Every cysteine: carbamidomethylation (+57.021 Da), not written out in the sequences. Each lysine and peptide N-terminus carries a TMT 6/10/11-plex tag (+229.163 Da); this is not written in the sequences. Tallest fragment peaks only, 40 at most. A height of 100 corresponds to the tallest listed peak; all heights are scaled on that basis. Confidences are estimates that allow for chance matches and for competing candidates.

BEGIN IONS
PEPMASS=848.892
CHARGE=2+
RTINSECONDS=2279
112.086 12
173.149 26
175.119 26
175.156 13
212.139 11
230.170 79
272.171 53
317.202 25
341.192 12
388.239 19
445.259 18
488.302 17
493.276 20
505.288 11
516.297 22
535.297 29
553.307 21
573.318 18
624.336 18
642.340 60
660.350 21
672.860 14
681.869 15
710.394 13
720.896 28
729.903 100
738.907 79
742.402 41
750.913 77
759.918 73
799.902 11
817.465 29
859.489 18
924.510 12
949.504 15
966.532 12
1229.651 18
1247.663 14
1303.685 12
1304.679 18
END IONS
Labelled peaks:
175.12  y1
272.17  y2
317.20  b1
388.24  b2
445.26  b3
516.30  b4
573.32  b5
341.19  y3-H3PO4
535.30  y5-H3PO4
859.49  y8-H3PO4
642.34  b6-H3PO4
966.53  b9-H3PO4
488.30  a4
799.90  precursor-H3PO4²⁺
112.09  R-NH3 immonium
230.17  tag ion
Best candidate: SAGAGS(+79.97)PARPPS(+79.97)PR (almost certain)
Modified residues: phosphorylation on S6 and phosphorylation on S12 | Elemental formula: C62[13C]4H112N21[15N]O26P2 | Matched intensity: 38% | Bond coverage: 7 of 13 | From protein: U7 snRNA-associated Sm-like protein LSm11 (LSM11, P83369) | Protein's organism: Homo sapiens

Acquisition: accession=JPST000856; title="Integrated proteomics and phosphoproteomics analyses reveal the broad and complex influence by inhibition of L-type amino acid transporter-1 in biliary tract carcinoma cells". Sampled organism(s): Homo sapiens. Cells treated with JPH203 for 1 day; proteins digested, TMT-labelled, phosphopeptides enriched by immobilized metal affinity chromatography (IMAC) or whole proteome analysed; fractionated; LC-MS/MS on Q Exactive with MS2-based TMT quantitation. Recorded for this sample: strain: KKU-055; material: biliary tract cancer cells; extract: IMAC phosphopeptide enrichment. Protease for the digest: trypsin. Spectra were acquired on Q Exactive.